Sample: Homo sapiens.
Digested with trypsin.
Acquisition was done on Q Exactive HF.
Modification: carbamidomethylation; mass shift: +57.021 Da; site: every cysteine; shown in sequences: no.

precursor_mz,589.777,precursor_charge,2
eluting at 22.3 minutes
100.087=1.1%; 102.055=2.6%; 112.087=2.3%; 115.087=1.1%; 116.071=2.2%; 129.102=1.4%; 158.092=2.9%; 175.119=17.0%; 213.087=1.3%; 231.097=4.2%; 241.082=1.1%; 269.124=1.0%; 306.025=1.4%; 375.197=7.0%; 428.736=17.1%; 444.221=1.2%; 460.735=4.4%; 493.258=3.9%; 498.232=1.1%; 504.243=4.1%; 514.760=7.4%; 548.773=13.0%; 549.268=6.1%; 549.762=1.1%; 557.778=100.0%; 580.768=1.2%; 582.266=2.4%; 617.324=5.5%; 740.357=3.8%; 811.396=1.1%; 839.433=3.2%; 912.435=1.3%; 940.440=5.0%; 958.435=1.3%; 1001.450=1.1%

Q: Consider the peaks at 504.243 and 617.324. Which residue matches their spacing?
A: Difference 113.081, in line with leucine or isoleucine (L/I) (residue mass 113.084).

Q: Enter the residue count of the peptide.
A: 9 residues in total.

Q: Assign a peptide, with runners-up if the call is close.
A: EEM(+15.99)RLEAER
Conf.: firm
Next best: none

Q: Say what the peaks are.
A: 175.12 (y1 +R) | 375.20 (y3 +AE) | 504.24 (y4 +E) | 617.32 (y5 +L) | 460.74 (y7(2+) +M(+15.99)R) | 158.09 (y1-NH3) | 428.74 (y7-CH4SO(2+)) | 241.08 (b2-H2O) | 498.23 (b4-CH4SO) | 740.36 (b6-CH4SO) | 811.40 (b7-CH4SO) | 940.44 (b8-CH4SO) | 102.06 (a1) | 231.10 (a2) | 557.78 (prec-CH4SO(2+)) | 580.77 (prec-H2O(2+)) | 112.09 (Imm-R-NH3)

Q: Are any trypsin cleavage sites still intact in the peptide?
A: 1 found, after R4.

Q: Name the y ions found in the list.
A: y1, y3, y4, y5 and y7.

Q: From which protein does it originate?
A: Caldesmon (CALD1, Q05682), residues 16 to 24.

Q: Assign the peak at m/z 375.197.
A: The ion at m/z 375.197 is y3, corresponding to the last 3 residues (AER), charge 1+.